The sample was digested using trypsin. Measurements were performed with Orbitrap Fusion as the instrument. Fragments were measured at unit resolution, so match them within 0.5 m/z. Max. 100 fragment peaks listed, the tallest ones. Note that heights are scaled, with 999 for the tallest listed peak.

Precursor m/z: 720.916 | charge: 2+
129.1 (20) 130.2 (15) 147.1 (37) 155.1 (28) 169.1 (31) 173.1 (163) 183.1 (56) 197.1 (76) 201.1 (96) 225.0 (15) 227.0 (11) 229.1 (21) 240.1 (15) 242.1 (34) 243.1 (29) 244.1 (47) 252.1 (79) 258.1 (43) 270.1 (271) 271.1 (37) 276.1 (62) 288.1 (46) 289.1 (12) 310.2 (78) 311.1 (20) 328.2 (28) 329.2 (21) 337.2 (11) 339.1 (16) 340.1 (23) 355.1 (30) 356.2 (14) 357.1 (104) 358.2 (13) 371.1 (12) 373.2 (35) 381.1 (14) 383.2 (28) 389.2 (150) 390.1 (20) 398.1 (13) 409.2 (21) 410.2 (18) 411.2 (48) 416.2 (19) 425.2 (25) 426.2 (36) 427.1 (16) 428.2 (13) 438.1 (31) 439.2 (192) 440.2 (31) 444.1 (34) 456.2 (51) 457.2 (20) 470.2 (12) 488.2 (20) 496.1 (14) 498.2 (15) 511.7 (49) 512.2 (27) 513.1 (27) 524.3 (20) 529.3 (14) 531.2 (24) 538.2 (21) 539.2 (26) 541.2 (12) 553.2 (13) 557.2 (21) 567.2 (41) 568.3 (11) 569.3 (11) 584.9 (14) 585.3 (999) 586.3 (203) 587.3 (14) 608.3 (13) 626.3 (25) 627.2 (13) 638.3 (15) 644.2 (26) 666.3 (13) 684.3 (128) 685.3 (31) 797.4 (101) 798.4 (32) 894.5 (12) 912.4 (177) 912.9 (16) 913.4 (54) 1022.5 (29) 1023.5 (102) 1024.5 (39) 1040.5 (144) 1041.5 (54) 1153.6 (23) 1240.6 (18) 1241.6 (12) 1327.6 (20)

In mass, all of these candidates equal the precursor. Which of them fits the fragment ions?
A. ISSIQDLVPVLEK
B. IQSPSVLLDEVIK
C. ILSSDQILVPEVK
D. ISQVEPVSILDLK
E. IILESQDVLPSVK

A, which is ISSIQDLVPVLEK. Tally of matched b and y ions: 17 for A, 8 for B, 8 for C, 8 for D and 6 for E.

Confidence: 99%
Assignments: y1 = 147.1, a2 = 173.1, b2-H2O = 183.1, b2 = 201.1, y2-H2O = 258.1, b3-H2O = 270.1, y2 = 276.1, b3 = 288.1, a4 = 373.2, b4-H2O = 383.2, y3 = 389.2, y3 isotope = 390.1, b5-NH3 = 512.2, y5-H2O = 567.2, y5 = 585.3, y5 isotope = 586.3, b6-H2O = 626.3, b6 = 644.2, y6 = 684.3, y6 isotope = 685.3, y7 = 797.4, y7 isotope = 798.4, y8 = 912.4, y9-H2O = 1022.5, y9-NH3 = 1023.5, y9-NH3 isotope = 1024.5, y9 = 1040.5, y9 isotope = 1041.5, y10 = 1153.6, y12 = 1327.6